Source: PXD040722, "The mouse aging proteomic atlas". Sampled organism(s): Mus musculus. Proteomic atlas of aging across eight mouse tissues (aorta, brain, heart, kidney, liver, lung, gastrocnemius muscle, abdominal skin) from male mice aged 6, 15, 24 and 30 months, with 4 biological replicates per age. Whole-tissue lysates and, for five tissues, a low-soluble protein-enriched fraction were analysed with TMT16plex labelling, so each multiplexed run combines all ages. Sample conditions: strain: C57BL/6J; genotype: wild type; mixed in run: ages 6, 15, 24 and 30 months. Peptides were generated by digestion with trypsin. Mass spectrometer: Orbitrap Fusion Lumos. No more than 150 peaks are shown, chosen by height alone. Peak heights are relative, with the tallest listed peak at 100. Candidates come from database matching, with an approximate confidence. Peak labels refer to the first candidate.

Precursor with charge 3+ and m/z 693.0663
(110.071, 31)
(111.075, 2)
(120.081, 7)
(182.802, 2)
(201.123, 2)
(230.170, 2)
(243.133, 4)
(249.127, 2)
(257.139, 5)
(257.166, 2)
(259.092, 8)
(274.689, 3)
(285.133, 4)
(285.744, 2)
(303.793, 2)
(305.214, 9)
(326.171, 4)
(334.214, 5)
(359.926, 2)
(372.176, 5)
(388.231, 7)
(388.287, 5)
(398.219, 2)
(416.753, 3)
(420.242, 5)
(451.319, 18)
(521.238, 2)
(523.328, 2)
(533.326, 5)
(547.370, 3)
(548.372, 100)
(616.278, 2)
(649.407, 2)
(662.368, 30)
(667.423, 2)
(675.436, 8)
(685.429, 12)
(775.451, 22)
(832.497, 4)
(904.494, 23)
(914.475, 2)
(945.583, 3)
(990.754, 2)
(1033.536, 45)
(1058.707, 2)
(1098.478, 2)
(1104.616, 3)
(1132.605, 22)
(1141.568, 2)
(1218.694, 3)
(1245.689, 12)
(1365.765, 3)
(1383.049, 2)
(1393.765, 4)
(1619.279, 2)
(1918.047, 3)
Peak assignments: y1 +K[+304.2071] at 451.319, y2 +P at 548.372, y2^2 at 274.689, y3 +H at 685.429, y4 +F at 832.497, y4^2 at 416.753, y5 +L at 945.583, b1 +[+304.2071]-D at 420.242, b2 +L at 533.326, b3 +E at 662.368, b4 +I at 775.451, b5 +E at 904.494, b6 +E at 1033.536, b7 +V at 1132.605, b8 +L at 1245.689, y3-H2O at 667.423, a7 at 1104.616, int. LE at 243.133, int. FH-CO at 257.139, int. EE at 259.092, int. FH at 285.133, int. EIE at 372.176, int. LFH at 398.219, Imm-H at 110.071, Imm-F at 120.081, intact tag at 305.214, Imm-H+i at 111.075
Leading candidate: [+304.2071]-DLEIEEVLFHPK[+304.2071]
Certainty: 0.99
Elemental formula: C84[13C]14H155N17[15N]4O27
Theoretical neutral mass: 2076.1752 Da
Precursor error: +0.9 ppm